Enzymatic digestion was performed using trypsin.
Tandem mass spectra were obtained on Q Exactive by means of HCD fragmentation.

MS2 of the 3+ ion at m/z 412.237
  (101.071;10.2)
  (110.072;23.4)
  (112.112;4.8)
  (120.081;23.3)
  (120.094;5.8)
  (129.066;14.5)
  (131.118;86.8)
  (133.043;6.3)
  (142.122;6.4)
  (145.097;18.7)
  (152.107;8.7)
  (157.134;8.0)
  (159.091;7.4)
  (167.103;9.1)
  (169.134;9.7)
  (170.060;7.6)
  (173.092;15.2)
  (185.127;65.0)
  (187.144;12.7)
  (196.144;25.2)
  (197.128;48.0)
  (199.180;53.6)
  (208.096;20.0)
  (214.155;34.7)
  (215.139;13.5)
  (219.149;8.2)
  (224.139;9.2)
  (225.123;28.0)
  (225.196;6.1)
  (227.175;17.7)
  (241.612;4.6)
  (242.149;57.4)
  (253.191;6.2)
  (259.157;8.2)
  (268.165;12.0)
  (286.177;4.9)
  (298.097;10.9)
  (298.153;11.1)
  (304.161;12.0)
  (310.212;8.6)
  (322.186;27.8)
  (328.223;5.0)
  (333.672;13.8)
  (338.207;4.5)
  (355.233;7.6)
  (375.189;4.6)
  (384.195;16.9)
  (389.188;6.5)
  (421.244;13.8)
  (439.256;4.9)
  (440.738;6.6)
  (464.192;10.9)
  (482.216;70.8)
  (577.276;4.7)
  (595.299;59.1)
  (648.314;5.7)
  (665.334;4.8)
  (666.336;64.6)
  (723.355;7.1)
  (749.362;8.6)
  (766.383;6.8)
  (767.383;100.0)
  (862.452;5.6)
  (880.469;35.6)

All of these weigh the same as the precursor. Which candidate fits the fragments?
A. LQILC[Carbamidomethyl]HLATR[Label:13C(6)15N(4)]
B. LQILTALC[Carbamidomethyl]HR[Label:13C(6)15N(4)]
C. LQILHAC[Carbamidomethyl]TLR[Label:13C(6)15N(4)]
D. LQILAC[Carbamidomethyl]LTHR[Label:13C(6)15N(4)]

Candidate B, LQILTALC[Carbamidomethyl]HR[Label:13C(6)15N(4)]. The b and y ion matches total 8 for A, 14 for B, 7 for C and 8 for D.

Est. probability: 0.99
Peak annotations:
imm(Q)	101.07
imm(H)	110.07
imm(C(cam))	133.04
internal TA-CO	145.10
internal TA	173.09
y1	185.13
internal LT-CO	187.14
internal LT-H2O	197.13
internal IL-CO	199.18
a2	214.16
internal LT	215.14
b2-H2O	224.14
b2-NH3	225.12
internal IL	227.18
y3++	241.61
b2	242.15
internal LTA-H2O	268.17
internal LTA	286.18
internal C[Carbamidomethyl]H	298.10
y4++	298.15
internal ILT-H2O	310.21
y2	322.19
internal ILT	328.22
y5++	333.67
b3-NH3	338.21
b3	355.23
y6-H2O++	375.19
y6++	384.20
y7++	440.74
y3	482.22
y4	595.30
y5	666.34
y6	767.38
y7-H2O	862.45
y7	880.47